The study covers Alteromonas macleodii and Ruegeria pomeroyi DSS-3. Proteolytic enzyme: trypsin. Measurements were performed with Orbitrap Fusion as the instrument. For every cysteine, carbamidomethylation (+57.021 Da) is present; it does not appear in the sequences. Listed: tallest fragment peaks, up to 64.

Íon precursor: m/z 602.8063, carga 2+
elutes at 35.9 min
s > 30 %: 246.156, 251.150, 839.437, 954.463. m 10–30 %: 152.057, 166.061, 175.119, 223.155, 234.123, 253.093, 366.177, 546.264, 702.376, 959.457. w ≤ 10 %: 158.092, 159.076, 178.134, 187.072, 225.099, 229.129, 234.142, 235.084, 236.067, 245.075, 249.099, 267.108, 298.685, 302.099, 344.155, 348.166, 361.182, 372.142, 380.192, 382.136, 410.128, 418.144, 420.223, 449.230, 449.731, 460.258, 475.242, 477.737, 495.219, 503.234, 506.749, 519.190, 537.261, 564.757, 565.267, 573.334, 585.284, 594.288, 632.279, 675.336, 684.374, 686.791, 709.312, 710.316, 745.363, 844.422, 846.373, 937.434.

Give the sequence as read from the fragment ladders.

From precursor m/z 602.8063 and charge 2+, the neutral mass comes to 1203.598 Da.

From a start of water plus a proton (19.018), the y ions read from the C-terminal end:
y1 175.119: +156.101 = R
y2 246.156: +71.037 = A
y3 361.182: +115.026 = D
y5 573.334: +212.152 = possibly L/I + V
y6 702.376: +129.042 = E
y7 839.437: +137.061 = H
y8 954.463: +115.026 = D
Remainder from the last y ion to MH+: 250.14 = possibly H + L/I

Reading from the N-terminal end, the b series starts at a proton (1.007):
b2 251.150: +250.143 = possibly H + L/I
b3 366.177: +115.027 = D
b4 503.234: +137.057 = H
b5 632.279: +129.045 = E
b6 745.363: +113.084 = L/I
b7 844.422: +99.059 = V
b8 959.457: +115.035 = D
(MH+ - H2O) less the final b ion: 227.14 = possibly A + R, or L/I + N, or Q + V

Combined: [gap 250.143]DHELVDAR. These steps give only the mass of each gap. L is written for L/I.

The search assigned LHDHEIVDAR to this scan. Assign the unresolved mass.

LH accounts for the 250.143 gap (calc. 250.143).
Total: 1203.600 Da calculated, 1203.598 Da from the precursor.

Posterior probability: 99%
Fragment assignments: 175.119 = y1 | 246.156 = y2 | 361.182 = y3 | 573.334 = y5 | 702.376 = y6 | 839.437 = y7 | 420.223 = y7^2 | 954.463 = y8 | 477.737 = y8^2 | 546.264 = y9^2 | 251.150 = b2 | 366.177 = b3 | 503.234 = b4 | 632.279 = b5 | 745.363 = b6 | 844.422 = b7 | 959.457 = b8 | 158.092 = y1-NH3 | 229.129 = y2-NH3 | 344.155 = y3-NH3 | 684.374 = y6-H2O | 937.434 = y8-NH3 | 537.261 = y9-H2O^2 | 348.166 = b3-H2O | 506.749 = b9-H2O^2 | 223.155 = a2 | 475.242 = a4 | 594.288 = precursor-NH3^2 | 159.076 = int. DA-CO | 187.072 = int. DA | 225.099 = int. HD-CO | 249.099 = int. HE-H2O | 253.093 = int. HD | 267.108 = int. HE | 380.192 = int. HEI | 382.136 = int. DHE | 495.219 = int. DHEI | 519.190 = int. HDHE